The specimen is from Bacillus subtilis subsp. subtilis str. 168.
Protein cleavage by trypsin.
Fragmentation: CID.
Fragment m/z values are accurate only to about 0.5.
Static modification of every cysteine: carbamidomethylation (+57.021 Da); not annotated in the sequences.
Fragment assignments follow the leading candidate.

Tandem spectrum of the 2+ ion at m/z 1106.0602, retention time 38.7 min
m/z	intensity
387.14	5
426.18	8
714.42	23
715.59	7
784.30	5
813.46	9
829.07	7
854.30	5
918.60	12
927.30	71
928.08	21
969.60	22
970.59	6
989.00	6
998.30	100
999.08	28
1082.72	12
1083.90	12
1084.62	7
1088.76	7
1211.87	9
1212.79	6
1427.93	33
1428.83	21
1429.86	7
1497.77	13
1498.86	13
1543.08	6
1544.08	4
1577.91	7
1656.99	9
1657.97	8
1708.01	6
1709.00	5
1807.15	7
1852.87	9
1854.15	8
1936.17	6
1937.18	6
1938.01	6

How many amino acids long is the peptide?
It has 20 residues.

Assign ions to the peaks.
714.42: y6 | 813.46: y7 +V | 969.60: y8 +R | 1082.72: y9 +I | 1211.87: y10 +E | 1427.93: y12 +SE | 1543.08: y13 +D | 1656.99: y14 +N | 829.07: y14 2+ | 1852.87: y16 +PV | 927.30: y16 2+ | 998.30: y18 2+ +AA | 784.30: b8 | 1497.77: b14 | 1708.01: b16 +PI | 1807.15: b17 +V | 1936.17: b18 +E | 387.14: y3-H2O | 989.00: y18-H2O 2+ | 854.30: b9-NH3 | 1577.91: b15-NH3 | 715.59: y6 iso1 | 970.59: y8 iso1 | 1212.79: y10 iso1 | 1428.83: y12 iso1 | 1498.86: b14 iso1 | 1544.08: y13 iso1 | 1657.97: y14 iso1 | 1709.00: b16 iso1 | 1937.18: b18 iso1

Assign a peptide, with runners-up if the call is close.
TDAAPVNDSEEIRVPIVEEK 99%

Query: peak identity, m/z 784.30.
The peak at m/z 784.30 comes from b8, that is, the first 8 residues (TDAAPVND), charge 1+.